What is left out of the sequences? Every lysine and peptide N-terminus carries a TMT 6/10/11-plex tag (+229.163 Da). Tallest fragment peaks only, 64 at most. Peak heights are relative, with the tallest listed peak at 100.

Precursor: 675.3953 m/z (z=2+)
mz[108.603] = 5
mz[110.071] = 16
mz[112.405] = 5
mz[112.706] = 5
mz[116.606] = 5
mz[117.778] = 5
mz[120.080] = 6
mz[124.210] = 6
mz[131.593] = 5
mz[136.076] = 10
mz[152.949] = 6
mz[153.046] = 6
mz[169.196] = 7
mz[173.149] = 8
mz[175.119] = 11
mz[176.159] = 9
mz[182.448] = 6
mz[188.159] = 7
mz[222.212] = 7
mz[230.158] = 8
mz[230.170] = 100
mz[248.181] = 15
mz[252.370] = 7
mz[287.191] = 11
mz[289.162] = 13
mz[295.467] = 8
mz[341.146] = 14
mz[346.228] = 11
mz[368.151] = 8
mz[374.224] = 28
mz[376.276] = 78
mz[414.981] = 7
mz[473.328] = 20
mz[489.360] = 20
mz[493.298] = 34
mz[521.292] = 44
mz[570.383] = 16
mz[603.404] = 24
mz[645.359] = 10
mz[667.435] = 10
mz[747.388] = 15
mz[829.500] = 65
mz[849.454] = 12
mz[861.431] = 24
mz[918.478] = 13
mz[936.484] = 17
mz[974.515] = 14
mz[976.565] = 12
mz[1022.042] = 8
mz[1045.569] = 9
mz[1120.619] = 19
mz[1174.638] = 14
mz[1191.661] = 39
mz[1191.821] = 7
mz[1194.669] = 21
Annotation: 376.28: y1, 489.36: y2, 603.40: y3, 829.50: y5, 976.57: y6, 287.19: b1, 374.22: b2, 521.29: b3, 747.39: b5, 861.43: b6, 974.52: b7, 346.23: a2, 493.30: a3, 341.15: internal PEN, 120.08: immonium F, 230.17: tag ion
Putative IDs: {"GSFPENLK": "confident"}
Precursor error: +0.3 ppm | Cleavages seen: 6 of 7 | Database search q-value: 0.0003 | Protein match: Ia antigen-associated invariant chain (CD74, A0A8C0S1K8) | Location: 144-151 | Species: Canis lupus | Order taken from the database: P4-E5

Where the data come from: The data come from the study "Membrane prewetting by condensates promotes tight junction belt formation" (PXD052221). Sample origin: Canis lupus familiaris. Proteins were proteolysed with trypsin. Instrument | Orbitrap Fusion Lumos.